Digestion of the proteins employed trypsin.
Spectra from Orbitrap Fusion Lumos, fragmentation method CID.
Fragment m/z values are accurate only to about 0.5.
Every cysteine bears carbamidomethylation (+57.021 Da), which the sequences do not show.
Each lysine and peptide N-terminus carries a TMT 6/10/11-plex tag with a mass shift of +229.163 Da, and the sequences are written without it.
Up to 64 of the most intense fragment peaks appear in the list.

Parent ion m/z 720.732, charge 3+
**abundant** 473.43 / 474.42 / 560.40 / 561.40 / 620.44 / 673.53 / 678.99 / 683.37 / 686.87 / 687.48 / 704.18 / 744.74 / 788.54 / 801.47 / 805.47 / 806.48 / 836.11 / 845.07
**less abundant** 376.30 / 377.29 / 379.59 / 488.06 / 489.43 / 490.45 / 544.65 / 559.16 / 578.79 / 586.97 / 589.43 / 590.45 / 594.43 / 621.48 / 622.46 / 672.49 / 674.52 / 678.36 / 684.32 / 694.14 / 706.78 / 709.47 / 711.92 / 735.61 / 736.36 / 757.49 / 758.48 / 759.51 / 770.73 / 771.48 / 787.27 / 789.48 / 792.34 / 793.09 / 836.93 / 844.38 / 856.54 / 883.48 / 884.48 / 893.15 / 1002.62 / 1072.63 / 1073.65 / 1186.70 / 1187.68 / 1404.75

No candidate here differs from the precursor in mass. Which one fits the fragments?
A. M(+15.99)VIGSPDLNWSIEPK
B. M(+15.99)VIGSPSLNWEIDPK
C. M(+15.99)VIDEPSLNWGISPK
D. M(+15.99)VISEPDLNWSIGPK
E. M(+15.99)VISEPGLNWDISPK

It's E: M(+15.99)VISEPGLNWDISPK.

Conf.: almost certain, 99%
Explained peaks: 376.30: y1; 473.43: y2; 560.40: y3; 673.53: y4; 788.54: y5; 488.06: y6^2+; 377.29: b1; 589.43: b3; 805.47: b5; 1072.63: b8; 1186.70: b9; 686.87: b10^2+; 744.74: b11^2+; 844.38: b13^2+; 771.48: y5-NH3; 735.61: b11-H2O^2+; 474.42: y2 M+1; 590.45: b3 M+1; 674.52: y4 M+1; 789.48: y5 M+1; 806.48: b5 M+1; 1073.65: b8 M+1